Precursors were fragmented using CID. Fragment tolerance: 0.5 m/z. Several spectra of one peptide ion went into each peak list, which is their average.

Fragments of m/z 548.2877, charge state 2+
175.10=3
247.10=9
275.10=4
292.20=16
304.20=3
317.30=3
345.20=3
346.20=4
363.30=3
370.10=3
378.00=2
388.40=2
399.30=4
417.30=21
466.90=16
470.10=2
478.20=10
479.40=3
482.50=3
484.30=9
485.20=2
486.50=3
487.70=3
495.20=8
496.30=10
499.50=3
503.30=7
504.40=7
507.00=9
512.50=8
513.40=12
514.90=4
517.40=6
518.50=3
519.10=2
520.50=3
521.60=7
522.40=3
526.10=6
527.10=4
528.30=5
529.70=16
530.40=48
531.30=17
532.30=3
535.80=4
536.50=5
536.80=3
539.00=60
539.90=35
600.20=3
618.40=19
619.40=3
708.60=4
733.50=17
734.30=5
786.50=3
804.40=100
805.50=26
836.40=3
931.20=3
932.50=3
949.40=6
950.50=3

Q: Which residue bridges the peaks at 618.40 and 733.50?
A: The interval measures 115.10 and matches aspartate (D), residue mass 115.03.

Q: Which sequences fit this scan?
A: {"YKADTEQIK": 0.99}

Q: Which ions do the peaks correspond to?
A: 275.10 -> b2-NH3, 292.20 -> b2, 345.20 -> b3-H2O, 346.20 -> b3-NH3, 363.30 -> b3, 388.40 -> y3, 466.90 -> y8 2+, 478.20 -> b4, 479.40 -> b4 M+1, 517.40 -> y4, 539.00 -> parent-H2O 2+, 618.40 -> y5, 619.40 -> y5 M+1, 733.50 -> y6, 786.50 -> y7-H2O, 804.40 -> y7, 805.50 -> y7 M+1, 836.40 -> b7, 949.40 -> b8, 950.50 -> b8 M+1

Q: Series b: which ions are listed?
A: b2, b3, b4, b7 and b8.

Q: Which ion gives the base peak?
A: The peak at m/z 804.40 comes from y7, that is, the last 7 residues (ADTEQIK), charge 1+.

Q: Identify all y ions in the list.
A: y3, y4, y5, y6, y7 and y8.